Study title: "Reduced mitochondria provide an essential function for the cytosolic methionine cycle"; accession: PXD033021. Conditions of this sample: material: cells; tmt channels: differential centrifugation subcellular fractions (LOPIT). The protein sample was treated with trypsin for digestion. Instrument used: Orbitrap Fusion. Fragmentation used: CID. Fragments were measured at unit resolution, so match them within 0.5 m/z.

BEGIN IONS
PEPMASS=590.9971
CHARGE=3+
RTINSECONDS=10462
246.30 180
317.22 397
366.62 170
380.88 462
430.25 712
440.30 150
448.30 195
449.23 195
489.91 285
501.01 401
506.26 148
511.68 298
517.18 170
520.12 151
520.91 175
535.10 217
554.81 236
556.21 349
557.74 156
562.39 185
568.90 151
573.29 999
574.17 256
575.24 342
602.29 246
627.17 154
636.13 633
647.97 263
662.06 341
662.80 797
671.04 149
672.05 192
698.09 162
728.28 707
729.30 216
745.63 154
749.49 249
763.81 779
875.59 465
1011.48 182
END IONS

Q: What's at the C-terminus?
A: That is arginine (R).

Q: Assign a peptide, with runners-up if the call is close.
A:
1) [TMT6plex]-FAQAIDFFTALAAR (99%)

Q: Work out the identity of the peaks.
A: {"246.30": "y2", "317.22": "y3", "430.25": "y4", "448.30": "b2", "506.26": "y9 2+", "511.68": "b7 2+", "602.29": "y6", "636.13": "b9 2+", "698.09": "y13 2+", "728.28": "b11 2+", "749.49": "y7", "763.81": "b12 2+", "875.59": "b6", "1011.48": "y9"}